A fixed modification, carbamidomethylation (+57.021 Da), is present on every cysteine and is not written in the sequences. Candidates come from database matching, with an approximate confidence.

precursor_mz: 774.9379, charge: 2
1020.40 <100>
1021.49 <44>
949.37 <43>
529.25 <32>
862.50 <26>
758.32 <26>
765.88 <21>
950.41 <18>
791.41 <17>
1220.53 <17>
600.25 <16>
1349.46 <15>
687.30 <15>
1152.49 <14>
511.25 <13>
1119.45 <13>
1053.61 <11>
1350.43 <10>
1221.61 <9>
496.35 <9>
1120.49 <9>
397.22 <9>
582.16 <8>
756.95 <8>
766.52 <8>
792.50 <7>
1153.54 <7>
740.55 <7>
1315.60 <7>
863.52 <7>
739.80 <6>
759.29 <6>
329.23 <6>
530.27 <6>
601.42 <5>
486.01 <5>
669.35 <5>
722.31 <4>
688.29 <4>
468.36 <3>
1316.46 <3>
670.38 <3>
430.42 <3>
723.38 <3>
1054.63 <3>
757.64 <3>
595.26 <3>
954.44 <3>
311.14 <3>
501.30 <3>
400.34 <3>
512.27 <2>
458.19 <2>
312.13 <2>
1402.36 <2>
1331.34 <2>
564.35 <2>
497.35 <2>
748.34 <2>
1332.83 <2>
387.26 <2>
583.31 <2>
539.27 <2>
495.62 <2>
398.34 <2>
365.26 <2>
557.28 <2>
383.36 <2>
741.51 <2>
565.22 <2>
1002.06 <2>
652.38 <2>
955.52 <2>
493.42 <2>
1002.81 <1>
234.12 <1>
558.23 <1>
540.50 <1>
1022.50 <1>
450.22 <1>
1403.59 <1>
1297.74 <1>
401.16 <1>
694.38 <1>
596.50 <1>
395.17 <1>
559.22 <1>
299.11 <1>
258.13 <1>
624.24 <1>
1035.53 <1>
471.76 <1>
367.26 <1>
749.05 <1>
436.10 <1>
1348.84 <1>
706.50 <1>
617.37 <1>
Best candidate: AKETVASAPVVVYSK
Conf.: 99%
Molecular formula: C70H117N17O22 | Mass error: +3.4 ppm | Matched intensity: 82% | Bonds covered: 11 of 14 | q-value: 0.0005 | Protein match: Glutaredoxin-C6 (GRXC6, P55142) | Protein positions: 6-20 | Observed mass: 1547.861 Da | Residues whose order the peaks leave open: A1-K2, P9-V10, S14-K15
Peak identities: 397.22 -> y3 | 496.35 -> y4 | 595.26 -> y5 | 791.41 -> y7 | 862.50 -> y8 | 949.37 -> y9 | 1020.40 -> y10 | 1119.45 -> y11 | 1220.53 -> y12 | 1349.46 -> y13 | 329.23 -> b3 | 529.25 -> b5 | 600.25 -> b6 | 687.30 -> b7 | 758.32 -> b8 | 954.44 -> b10 | 1053.61 -> b11 | 1152.49 -> b12 | 1315.60 -> b13 | 311.14 -> b3-H2O | 511.25 -> b5-H2O | 582.16 -> b6-H2O | 669.35 -> b7-H2O | 501.30 -> a5 | 765.88 -> parent-H2O++ | 398.34 -> y3 isotope | 497.35 -> y4 isotope | 530.27 -> b5 isotope | 601.42 -> b6 isotope | 688.29 -> b7 isotope | 759.29 -> b8 isotope | 792.50 -> y7 isotope | 863.52 -> y8 isotope | 950.41 -> y9 isotope | 955.52 -> b10 isotope | 1021.49 -> y10 isotope | 1054.63 -> b11 isotope | 1120.49 -> y11 isotope | 1153.54 -> b12 isotope | 1221.61 -> y12 isotope | 1316.46 -> b13 isotope | 1350.43 -> y13 isotope

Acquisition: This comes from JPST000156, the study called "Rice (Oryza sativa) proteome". Sample: Oryza sativa. Sample conditions: material: undifferentiated cultured cells; extract: tryptic digest; fraction: IEF fraction 5. The proteins had been digested by trypsin. Spectra from LTQ Orbitrap. Fragment tolerance: 0.5 m/z.